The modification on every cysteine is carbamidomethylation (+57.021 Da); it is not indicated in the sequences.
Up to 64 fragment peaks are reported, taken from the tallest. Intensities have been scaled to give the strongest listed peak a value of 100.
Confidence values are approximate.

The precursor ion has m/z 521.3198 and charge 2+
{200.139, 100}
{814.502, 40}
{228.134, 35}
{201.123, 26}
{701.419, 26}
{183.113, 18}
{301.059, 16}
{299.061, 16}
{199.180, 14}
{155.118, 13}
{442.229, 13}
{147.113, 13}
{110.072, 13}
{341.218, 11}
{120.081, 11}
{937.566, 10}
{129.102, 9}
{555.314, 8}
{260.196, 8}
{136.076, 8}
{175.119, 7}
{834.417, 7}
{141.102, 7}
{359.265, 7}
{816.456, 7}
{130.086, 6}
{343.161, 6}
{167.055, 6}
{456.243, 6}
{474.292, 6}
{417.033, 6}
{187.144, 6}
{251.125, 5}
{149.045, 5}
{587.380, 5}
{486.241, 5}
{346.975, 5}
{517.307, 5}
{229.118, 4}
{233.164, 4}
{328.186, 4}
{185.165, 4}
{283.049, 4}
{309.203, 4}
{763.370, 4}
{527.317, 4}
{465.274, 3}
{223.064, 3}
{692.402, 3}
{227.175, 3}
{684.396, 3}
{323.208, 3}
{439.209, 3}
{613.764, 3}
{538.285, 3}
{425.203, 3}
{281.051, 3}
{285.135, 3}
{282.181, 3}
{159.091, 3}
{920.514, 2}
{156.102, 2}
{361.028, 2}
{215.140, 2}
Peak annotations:
y(1)+ +K 147.113
y(2)+ +I 260.196
y(3)+ +V 359.265
y(4)+ +D 474.292
y(5)+ +L 587.380
y(6)+ +N 701.419
y(7)+ +L 814.502
b(2)+ +NL 228.134
b(3)+ +L 341.218
y(1)-H2O+ 129.102
y(1)-NH3+ 130.086
y(6)-NH3+ 684.396
b(3)-H2O+ 323.208
a(2)+ 200.139
int. LL-CO 199.180
int. LD-CO 201.123
int. LL 227.175
int. LD 229.118
int. LDV 328.186
int. NLD 343.161
int. NLDV 442.229
int. LNLD 456.243
Best candidate: NLLNLDVIK
Estimated probability: 99%
Mods: none
Calculated mass: 1040.6230 Da
Precursor error: +2.0 ppm
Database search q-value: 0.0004
Protein match: WD repeat domain 36 (Wdr36, Q3TAQ9)
Residues: 712-720
Protein's organism: Mus musculus
Precursor neutral mass: 1040.625 Da

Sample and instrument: The sample was obtained from Mus musculus. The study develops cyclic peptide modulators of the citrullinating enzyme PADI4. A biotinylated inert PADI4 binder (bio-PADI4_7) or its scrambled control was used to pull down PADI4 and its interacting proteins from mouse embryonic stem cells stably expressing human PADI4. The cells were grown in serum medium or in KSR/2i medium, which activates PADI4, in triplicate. Recorded for this sample: strain: E14 mouse embryonic stem cells; material: cell lysate; genotype: stable expression of human PADI4; extract: cyclic peptide pull-down. The digest was prepared with trypsin. Instrument and fragmentation method: Q Exactive, HCD.